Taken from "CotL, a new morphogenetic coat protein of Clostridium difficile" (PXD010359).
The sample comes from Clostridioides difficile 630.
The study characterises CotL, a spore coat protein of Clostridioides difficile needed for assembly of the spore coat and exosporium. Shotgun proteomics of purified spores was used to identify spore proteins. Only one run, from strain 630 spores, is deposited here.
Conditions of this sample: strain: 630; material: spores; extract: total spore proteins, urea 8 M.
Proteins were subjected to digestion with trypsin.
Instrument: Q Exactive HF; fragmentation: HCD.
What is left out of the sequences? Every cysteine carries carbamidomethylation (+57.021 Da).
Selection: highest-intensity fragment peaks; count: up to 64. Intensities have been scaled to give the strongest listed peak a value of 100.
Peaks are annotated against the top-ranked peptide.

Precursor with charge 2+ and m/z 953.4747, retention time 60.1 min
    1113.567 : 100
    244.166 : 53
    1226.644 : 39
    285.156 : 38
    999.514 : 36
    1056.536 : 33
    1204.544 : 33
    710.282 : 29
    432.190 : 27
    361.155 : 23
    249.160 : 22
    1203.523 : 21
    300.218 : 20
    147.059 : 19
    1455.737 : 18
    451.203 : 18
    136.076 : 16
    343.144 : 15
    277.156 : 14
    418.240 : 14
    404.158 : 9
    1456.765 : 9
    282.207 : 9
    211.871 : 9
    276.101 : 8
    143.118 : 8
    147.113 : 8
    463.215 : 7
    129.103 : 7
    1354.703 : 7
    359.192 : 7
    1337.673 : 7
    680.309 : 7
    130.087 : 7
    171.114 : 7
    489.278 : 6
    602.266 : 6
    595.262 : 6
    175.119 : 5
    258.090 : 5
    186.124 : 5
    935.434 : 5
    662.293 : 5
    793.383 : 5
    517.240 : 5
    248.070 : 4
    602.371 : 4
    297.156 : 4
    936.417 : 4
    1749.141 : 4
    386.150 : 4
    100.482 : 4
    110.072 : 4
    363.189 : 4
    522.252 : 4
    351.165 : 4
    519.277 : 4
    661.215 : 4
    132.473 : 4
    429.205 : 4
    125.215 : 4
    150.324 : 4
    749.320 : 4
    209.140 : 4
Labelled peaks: 175.119 -> y1, 418.240 -> y4, 489.278 -> y5, 602.371 -> y6, 999.514 -> y10, 1056.536 -> y11, 1113.567 -> y12, 1226.644 -> y13, 1354.703 -> y14, 1455.737 -> y15, 451.203 -> b3, 680.309 -> b5, 793.383 -> b6, 1337.673 -> y14-NH3, 662.293 -> b5-H2O, 343.144 -> int(MTQ-H2O), 361.155 -> int(MTQ), 136.076 -> immonium Y
Proposed sequence: [+43.0058]-YIMTQLGGPNGELAAATR
Confidence: 40%
Observed mass: 1904.935 Da